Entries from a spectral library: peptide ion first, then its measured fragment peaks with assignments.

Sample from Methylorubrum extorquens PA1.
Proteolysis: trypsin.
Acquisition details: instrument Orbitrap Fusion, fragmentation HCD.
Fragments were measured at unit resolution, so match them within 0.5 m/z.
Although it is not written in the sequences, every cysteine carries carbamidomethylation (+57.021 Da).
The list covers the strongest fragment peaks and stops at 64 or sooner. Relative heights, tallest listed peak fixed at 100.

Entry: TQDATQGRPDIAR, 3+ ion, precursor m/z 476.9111
600.50;100 y11^2+
542.91;35 y10^2+
656.03;28
119.13;16
451.00;15
507.43;15 y9^2+
437.38;14 y12-18^3+
359.20;13 y3
392.78;8 y7^2+
175.25;8 y1
664.65;8 y12^2+
230.07;7 b2
195.11;6
571.32;6 y5
841.47;6
456.41;6
445.23;5
591.89;4
129.29;4
459.17;4
458.14;3
767.42;3 y7-17
286.01;3
212.15;3 b2-18
842.57;3
218.17;3
448.22;2
591.25;2 y11-18^2+
457.34;2
543.71;2
360.31;2 y3 isotope
1025.63;2
345.19;2
726.41;2
381.04;2
629.59;2
465.26;2
490.29;2
486.63;2
338.39;2
288.21;2
130.20;2
431.36;2
572.30;2 y5 isotope
602.15;2
578.43;2
471.18;2
952.55;1
419.33;1
450.38;1
159.14;1
390.82;1
384.06;1
460.51;1
169.05;1
646.88;1
423.45;1
534.24;1
226.19;1
446.22;1
570.10;1
147.26;1
514.21;1
412.55;1
Match confidence: 0.99

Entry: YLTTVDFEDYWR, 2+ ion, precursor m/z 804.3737
249.00;100 a2
1030.45;77 y7
136.09;65
277.07;39 b2
915.51;30 y6
1031.55;28 y7 isotope
524.29;27 y3
1129.54;27 y8
274.09;25
639.31;24 y4
1331.72;23 y10
185.11;20
1230.52;20 y9
768.49;17 y5
443.25;14
175.17;14 y1
660.43;13
661.43;13
215.17;12
360.10;12
458.30;12 y6^2+
387.19;12
713.81;11
1130.62;11 y8 isotope
461.25;11 b4-18
203.13;11
361.31;11
1012.66;11
662.36;11
187.09;11
378.16;11 b3
120.23;10 immonium F
956.44;10
1332.61;10 y10 isotope
284.17;10
560.31;9 b5-18
542.42;9
246.15;9
448.30;9
250.04;9
648.37;9
515.35;9
682.46;9
159.02;9 immonium W
131.24;9
675.29;8 b6-18
961.26;8
827.71;8
720.27;7
298.28;7
525.29;7 y3 isotope
931.70;7
635.32;7
276.46;7
233.17;7
769.80;7
609.02;7
263.13;7
543.43;7
280.14;7
429.09;7
764.01;7
555.33;7
796.09;7
Match confidence: 0.99

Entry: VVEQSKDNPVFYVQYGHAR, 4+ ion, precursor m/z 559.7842
490.30;100 b9-18^2+
603.32;91 y5
171.21;89 a2
731.42;60 y6
570.88;51 y9^2+
418.98;46
187.14;39
1140.84;39
830.51;38 y7
440.24;34 y4
199.10;32 b2
737.53;29
459.07;26
497.72;24
357.37;24
682.53;24
159.04;24
732.56;23 y6 isotope
491.28;23
449.88;22
604.43;22 y5 isotope
129.15;21
415.95;21 y7^2+
713.47;20
441.33;20
283.13;20
345.57;19
674.44;19
574.31;19
1075.54;19
1141.64;18
136.15;18 immonium Y
502.56;18
746.64;18
680.32;17 y17^3+
573.43;17
1048.69;17
684.11;16
442.44;16
141.25;16
804.26;15
383.32;14 y3
185.18;13
485.26;13
654.15;13
147.23;13
257.99;13
747.55;13
554.23;13
795.52;13
120.22;13 immonium F
315.16;13
566.88;13
766.51;13
169.09;12
391.24;12
400.40;12
891.30;12 y15^2+
498.53;12
831.48;12 y7 isotope
368.65;11
760.50;11
668.93;11 y11^2+
316.18;11
Match confidence: 0.99